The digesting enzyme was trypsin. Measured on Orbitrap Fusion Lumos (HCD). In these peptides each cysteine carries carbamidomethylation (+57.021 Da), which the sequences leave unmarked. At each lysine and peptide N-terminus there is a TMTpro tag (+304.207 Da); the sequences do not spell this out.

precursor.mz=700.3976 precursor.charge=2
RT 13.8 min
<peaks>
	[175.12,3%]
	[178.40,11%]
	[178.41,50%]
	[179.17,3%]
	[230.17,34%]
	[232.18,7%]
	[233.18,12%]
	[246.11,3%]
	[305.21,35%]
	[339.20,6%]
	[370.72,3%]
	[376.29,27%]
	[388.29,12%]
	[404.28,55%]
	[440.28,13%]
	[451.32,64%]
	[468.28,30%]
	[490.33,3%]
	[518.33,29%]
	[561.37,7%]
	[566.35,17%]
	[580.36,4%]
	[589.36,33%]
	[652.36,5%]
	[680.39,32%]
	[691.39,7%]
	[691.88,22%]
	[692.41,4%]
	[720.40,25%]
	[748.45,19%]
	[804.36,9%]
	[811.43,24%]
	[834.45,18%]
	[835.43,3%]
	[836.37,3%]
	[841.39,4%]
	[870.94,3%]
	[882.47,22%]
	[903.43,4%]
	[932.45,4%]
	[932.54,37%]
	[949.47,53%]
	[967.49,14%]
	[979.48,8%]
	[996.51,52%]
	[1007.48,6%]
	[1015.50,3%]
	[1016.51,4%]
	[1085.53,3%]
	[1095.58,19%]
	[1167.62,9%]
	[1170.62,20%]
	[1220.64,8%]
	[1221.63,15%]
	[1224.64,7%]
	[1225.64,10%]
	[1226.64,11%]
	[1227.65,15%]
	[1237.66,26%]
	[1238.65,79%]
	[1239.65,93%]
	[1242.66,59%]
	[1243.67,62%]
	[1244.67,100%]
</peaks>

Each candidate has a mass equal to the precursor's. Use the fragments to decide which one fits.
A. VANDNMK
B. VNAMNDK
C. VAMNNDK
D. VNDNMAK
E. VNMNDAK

Option B, VNAMNDK. Matched ions (b and y): 6 for A, 12 for B, 8 for C, 6 for D and 6 for E.

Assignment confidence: near certain, 99%
Assigned peaks:
  451.32 y1
  404.28 b1
  949.47 b6
  996.51 y6
  305.21 intact tag
  589.36 b3
  680.39 y3
  518.33 b2
  376.29 a1
  720.40 b4
  811.43 y4
  691.88 prec-NH3++
  882.47 y5
  834.45 b5
  566.35 y2
  979.48 y6-NH3
  561.37 a3
  691.39 prec-H2O++
  932.45 b6-NH3
  692.41 a4
  490.33 a2